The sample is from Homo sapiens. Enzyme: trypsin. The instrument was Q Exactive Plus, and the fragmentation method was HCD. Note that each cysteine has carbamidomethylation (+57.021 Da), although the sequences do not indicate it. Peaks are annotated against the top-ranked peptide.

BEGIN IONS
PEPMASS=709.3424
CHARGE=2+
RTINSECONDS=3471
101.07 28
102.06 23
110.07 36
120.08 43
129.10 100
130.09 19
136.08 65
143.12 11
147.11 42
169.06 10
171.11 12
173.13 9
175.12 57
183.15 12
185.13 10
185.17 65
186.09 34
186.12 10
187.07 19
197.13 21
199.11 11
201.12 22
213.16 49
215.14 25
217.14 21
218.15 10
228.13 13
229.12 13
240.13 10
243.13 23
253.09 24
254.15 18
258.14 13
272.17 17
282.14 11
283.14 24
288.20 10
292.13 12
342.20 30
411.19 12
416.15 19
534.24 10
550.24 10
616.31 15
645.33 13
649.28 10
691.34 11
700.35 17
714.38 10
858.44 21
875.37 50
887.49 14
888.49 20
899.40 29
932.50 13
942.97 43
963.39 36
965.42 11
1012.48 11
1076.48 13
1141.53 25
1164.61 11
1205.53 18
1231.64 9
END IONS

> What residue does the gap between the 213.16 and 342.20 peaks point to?
The gap is 129.04, which matches glutamate (E), residue mass 129.04.

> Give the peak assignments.
| m/z | ion |
|---|---|
| 102.06 | Imm-E |
| 136.08 | Imm-Y |
| 175.12 | y1 |
| 185.17 | a2 |
| 213.16 | b2 |
| 342.20 | b3 |
| 550.24 | y4 |
| 899.40 | y7-CH4SO |
| 963.39 | y7 |
| 1012.48 | y8-CH4SO |
| 1076.48 | y8 |
| 1141.53 | y9-CH4SO |
| 1205.53 | y9 |

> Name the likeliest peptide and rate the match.
- IVEISYYNM[Oxidation]NR [99%]

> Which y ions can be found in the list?
y1, y4, y7, y8 and y9.

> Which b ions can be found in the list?
b2 and b3.

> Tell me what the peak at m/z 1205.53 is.
The signal at m/z 1205.53 is annotated y9: the last 9 residues (EISYYNMNR), charge 1+.